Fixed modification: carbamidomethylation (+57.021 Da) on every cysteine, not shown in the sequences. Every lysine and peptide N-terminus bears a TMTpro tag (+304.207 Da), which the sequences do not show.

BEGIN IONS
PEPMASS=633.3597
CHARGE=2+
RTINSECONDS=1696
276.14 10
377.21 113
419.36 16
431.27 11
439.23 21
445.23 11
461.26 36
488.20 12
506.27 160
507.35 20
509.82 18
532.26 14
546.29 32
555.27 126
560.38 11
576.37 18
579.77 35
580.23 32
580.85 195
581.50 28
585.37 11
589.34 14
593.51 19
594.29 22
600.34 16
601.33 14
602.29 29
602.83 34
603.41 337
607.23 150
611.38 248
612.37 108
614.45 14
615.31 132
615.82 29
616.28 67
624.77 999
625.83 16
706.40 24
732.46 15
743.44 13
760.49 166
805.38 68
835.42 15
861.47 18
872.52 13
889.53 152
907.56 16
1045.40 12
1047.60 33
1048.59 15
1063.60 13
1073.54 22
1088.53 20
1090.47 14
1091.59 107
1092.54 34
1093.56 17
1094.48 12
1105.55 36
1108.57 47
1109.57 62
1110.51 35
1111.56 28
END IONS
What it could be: {"RVAEETTR": "confident, 99%"}
Modified residues: only the fixed ones
Calculated monoisotopic mass: 1264.7060 Da
Bonds covered: 5 of 7
Protein's organism: Streptomyces formicae
Residues whose order the peaks leave open: A3-E4
Fragment assignments: 377.21 y3, 461.26 b1, 506.27 y4, 507.35 y4 isotope, 546.29 b7²⁺, 603.41 a3, 624.77 prec-H2O²⁺, 706.40 y6, 760.49 b4, 805.38 y7, 889.53 b5, 1073.54 b7-H2O, 1091.59 b7, 1092.54 b7 isotope

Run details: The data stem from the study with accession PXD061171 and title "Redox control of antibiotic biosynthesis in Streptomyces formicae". The biological source of the sample is Streptomyces formicae. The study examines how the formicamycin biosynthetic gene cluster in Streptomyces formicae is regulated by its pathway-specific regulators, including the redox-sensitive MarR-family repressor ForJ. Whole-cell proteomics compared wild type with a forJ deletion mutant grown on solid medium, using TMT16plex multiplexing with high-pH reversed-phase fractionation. Digestion of the proteins employed trypsin. Instrument: Orbitrap Eclipse, CID. MS2 resolution: low (0.5 m/z tolerance).